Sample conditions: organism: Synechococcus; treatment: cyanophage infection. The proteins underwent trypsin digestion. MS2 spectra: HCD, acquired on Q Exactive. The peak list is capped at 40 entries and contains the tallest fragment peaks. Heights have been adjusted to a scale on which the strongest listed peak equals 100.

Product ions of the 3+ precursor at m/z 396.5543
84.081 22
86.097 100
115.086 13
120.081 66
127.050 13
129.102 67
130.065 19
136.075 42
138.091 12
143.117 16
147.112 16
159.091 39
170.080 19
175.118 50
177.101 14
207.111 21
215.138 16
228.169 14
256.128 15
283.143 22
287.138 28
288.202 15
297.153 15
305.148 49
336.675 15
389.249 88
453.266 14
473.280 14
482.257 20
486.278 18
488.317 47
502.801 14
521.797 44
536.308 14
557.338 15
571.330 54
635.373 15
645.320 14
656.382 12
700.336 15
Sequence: SK(cam)GPSWVTLR
Estimated confidence: 0.20
Could also be: (cam)-SKGPSWVTLR - 0.15
The fragments leave the site open.
Neutral mass: 1186.641 Da
Identified fragments (best match): 175.12 [y1], 288.20 [y2], 389.25 [y3], 488.32 [y4], 700.34 [b6], 656.38 [y5-H2O], 256.13 [b2-NH3], 86.10 [L/I immonium], 159.09 [W immonium]